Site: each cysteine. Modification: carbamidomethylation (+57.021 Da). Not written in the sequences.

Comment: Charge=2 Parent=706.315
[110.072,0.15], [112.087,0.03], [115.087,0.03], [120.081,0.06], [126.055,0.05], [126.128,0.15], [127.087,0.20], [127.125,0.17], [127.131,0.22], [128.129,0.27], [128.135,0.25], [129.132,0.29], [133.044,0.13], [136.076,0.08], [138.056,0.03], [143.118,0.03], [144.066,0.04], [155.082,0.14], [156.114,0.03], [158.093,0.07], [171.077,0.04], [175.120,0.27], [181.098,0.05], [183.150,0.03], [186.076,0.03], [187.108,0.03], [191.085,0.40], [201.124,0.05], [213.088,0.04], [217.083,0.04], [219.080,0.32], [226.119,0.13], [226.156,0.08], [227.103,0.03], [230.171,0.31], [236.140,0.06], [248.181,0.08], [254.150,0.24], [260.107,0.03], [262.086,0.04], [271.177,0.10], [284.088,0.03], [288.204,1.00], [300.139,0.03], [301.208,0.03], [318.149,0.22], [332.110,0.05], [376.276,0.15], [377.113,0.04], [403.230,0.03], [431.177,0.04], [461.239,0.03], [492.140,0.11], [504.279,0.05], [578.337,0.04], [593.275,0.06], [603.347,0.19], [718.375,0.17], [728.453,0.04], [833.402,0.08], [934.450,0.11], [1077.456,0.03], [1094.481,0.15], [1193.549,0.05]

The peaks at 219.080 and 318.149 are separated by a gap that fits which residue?
The step is 99.069; valine (V) has residue mass 99.068 and matches it.

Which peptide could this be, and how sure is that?
M(ox)AVCTDN(deam)VTDLR
How sure: confident, 99%

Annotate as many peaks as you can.
175.120	y1
288.204	y2
403.230	y3
504.279	y4
603.347	y5
718.375	y6
833.402	y7
934.450	y8
1094.481	y9
1193.549	y10
219.080	b2
318.149	b3
158.093	y1-NH3
271.177	y2-NH3
1077.456	y9-NH3
155.082	b2-CH4SO
254.150	b3-CH4SO
300.139	b3-H2O
191.085	a2
201.124	int(VT)
217.083	int(TD)
260.107	int(VC)
262.086	int(CT)
332.110	int(TDN(deam))
377.113	int(CTD)
431.177	int(TDN(deam)V)
492.140	int(CTDN(deam))
112.087	Imm-R-NH3
133.044	Imm-C(cam)